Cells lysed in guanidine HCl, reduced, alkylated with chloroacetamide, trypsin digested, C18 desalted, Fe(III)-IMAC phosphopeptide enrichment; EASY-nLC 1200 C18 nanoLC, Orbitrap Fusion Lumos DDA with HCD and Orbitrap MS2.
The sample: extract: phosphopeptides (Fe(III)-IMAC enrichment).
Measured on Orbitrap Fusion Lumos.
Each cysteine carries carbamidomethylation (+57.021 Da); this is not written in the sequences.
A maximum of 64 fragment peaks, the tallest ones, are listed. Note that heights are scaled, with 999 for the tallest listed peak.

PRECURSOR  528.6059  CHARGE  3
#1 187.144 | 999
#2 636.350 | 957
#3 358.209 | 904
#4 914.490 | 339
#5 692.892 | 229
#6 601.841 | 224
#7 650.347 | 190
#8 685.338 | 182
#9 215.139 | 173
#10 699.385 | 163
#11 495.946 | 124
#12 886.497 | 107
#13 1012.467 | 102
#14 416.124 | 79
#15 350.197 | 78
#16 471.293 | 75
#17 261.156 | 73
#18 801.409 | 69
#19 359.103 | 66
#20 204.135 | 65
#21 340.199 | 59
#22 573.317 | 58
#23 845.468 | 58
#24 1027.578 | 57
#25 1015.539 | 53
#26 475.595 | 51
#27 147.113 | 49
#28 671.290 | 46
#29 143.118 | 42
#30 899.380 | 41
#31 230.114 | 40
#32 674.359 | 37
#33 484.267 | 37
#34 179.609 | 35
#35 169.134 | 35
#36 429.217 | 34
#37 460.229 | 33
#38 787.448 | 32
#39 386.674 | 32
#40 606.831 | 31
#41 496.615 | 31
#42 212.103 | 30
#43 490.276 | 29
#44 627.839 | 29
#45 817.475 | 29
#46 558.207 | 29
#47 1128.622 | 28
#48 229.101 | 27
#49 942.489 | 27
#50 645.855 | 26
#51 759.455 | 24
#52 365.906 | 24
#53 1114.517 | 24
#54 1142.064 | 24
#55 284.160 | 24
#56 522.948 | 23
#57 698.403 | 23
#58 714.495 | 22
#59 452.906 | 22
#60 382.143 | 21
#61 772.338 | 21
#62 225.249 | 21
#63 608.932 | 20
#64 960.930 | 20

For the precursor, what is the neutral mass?
1582.796 Da, i.e. (m/z − 1.00728) × 3.

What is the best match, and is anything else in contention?
TLS(+79.97)FSRIPMIPGGK [confident]

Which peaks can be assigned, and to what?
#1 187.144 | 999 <a2>
#2 636.350 | 957 <y12-H3PO4++>
#3 358.209 | 904 <y4>
#4 914.490 | 339 <none>
#5 692.892 | 229 <y13-H3PO4++>
#6 601.841 | 224 <y11++>
#7 650.347 | 190 <none>
#8 685.338 | 182 <y12++>
#9 215.139 | 173 <b2>
#10 699.385 | 163 <y7>
#11 495.946 | 124 <precursor-H3PO4+++>
#12 886.497 | 107 <none>
#13 1012.467 | 102 <none>
#14 416.124 | 79 <none>
#15 350.197 | 78 <y7++>
#16 471.293 | 75 <y5>
#17 261.156 | 73 <y3>
#18 801.409 | 69 <none>
#19 359.103 | 66 <none>
#20 204.135 | 65 <y2>
#21 340.199 | 59 <y4-H2O>
#22 573.317 | 58 <none>
#23 845.468 | 58 <none>
#24 1027.578 | 57 <none>
#25 1015.539 | 53 <b9-H3PO4>
#26 475.595 | 51 <none>
#27 147.113 | 49 <y1>
#28 671.290 | 46 <none>
#29 143.118 | 42 <none>
#30 899.380 | 41 <none>
#31 230.114 | 40 <none>
#32 674.359 | 37 <b6-H3PO4>
#33 484.267 | 37 <none>
#34 179.609 | 35 <y4++>
#35 169.134 | 35 <none>
#36 429.217 | 34 <none>
#37 460.229 | 33 <none>
#38 787.448 | 32 <b7-H3PO4>
#39 386.674 | 32 <b6++>
#40 606.831 | 31 <none>
#41 496.615 | 31 <none>
#42 212.103 | 30 <int PGG>
#43 490.276 | 29 <none>
#44 627.839 | 29 <none>
#45 817.475 | 29 <none>
#46 558.207 | 29 <int S(+79.97)FSR>
#47 1128.622 | 28 <b10-H3PO4>
#48 229.101 | 27 <int PM>
#49 942.489 | 27 <none>
#50 645.855 | 26 <none>
#51 759.455 | 24 <none>
#52 365.906 | 24 <none>
#53 1114.517 | 24 <none>
#54 1142.064 | 24 <none>
#55 284.160 | 24 <b3-H3PO4>
#56 522.948 | 23 <none>
#57 698.403 | 23 <none>
#58 714.495 | 22 <none>
#59 452.906 | 22 <none>
#60 382.143 | 21 <none>
#61 772.338 | 21 <b6>
#62 225.249 | 21 <none>
#63 608.932 | 20 <none>
#64 960.930 | 20 <none>

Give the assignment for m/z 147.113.
The ion at m/z 147.113 is y1, corresponding to the last residue (K), charge 1+.